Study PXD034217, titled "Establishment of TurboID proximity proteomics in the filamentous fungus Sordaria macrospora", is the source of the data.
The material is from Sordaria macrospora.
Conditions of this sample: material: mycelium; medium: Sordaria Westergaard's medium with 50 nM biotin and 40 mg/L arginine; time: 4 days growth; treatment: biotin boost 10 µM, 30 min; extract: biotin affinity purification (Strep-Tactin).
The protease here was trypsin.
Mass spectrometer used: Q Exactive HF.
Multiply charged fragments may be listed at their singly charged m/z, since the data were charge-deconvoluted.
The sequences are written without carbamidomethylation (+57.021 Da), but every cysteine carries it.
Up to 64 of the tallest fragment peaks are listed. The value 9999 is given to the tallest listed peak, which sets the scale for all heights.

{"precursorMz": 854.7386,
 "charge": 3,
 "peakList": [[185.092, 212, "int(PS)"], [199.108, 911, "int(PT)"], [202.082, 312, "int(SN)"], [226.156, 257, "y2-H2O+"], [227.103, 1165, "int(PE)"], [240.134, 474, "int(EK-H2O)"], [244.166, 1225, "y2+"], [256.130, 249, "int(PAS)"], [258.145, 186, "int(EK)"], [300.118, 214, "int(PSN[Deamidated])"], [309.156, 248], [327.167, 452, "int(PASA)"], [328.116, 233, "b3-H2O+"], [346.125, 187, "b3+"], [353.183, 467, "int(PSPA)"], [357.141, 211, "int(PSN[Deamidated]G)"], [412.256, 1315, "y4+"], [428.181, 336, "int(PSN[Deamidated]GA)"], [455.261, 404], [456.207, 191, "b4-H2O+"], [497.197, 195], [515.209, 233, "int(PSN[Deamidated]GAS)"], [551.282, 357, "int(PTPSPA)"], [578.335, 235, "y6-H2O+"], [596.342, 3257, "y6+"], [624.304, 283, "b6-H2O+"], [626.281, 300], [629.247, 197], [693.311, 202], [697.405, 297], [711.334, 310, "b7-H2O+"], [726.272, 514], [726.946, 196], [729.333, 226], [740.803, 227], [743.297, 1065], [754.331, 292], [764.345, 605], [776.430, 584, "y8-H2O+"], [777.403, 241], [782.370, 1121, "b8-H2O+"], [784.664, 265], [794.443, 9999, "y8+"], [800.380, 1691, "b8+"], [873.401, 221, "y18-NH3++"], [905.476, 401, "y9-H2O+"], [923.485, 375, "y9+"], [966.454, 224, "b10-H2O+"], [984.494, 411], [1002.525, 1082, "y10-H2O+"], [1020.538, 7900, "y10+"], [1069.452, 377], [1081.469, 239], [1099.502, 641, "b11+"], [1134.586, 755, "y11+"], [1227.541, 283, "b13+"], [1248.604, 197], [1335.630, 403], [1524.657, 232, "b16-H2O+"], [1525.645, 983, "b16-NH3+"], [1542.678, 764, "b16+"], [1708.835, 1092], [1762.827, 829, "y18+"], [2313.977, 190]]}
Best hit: ESEKPASAPSN[Deamidated]GASNNPEPTPSPAPK 0.98
PTMs: deamidation on N11; Formula: C107H168N30O43; Monoisotopic mass: 2561.1882 Da; Intensity explained: 83%; Bonds covered: 11 of 25; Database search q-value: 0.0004; Source protein: DUF2433 domain-containing protein (SMACR_00681, A0A8S8ZWR2); Position in protein: 500-525; Protein's organism: Sordaria macrospora; Observed mass: 2561.194 Da